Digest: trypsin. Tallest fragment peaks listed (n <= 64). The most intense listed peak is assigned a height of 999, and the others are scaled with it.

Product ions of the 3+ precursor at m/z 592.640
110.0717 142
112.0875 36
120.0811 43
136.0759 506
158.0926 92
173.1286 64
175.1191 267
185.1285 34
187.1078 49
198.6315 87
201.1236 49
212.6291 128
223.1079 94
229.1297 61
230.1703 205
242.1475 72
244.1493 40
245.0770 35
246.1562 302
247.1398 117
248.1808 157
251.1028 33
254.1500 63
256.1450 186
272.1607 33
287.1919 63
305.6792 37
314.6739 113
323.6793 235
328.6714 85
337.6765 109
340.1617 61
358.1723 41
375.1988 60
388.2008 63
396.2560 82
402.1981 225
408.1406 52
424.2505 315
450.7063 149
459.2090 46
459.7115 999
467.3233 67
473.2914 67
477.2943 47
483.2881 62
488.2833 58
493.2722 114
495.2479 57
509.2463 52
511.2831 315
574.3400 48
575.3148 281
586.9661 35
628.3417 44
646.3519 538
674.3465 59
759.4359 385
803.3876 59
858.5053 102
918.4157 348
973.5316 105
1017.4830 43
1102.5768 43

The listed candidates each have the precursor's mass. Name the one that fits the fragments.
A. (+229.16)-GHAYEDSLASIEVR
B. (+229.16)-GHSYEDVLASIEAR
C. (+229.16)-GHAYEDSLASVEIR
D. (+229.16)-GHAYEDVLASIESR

B
b and y ions matched: 4 for A, 24 for B, 4 for C and 4 for D.

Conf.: firm
Fragment annotation:
imm(H): 110.0717
imm(R-NH3): 112.0875
imm(Y): 136.0759
y1-NH3: 158.0926
int SI-CO: 173.1286
y1: 175.1191
int LA: 185.1285
int SI: 201.1236
b2++: 212.6291
int SY-CO: 223.1079
y2-NH3: 229.1297
whole tag: 230.1703
int ED: 245.0770
y2: 246.1562
b3-H2O++: 247.1398
int SY: 251.1028
int LAS-H2O: 254.1500
b3++: 256.1450
int LAS: 272.1607
b1: 287.1919
y6-H2O++: 314.6739
y6++: 323.6793
b4-H2O++: 328.6714
b4++: 337.6765
y3-NH3: 358.1723
y3: 375.1988
a2: 396.2560
b5++: 402.1981
int YED: 408.1406
b2: 424.2505
b6-H2O++: 450.7063
b6++: 459.7115
a3: 483.2881
y4: 488.2833
b3-H2O: 493.2722
b7++: 509.2463
b3: 511.2831
y5: 575.3148
prec-NH3+++: 586.9661
y6-H2O: 628.3417
y6: 646.3519
b4: 674.3465
y7: 759.4359
b5: 803.3876
y8: 858.5053
b6: 918.4157
y9: 973.5316
b7: 1017.4830
y10: 1102.5768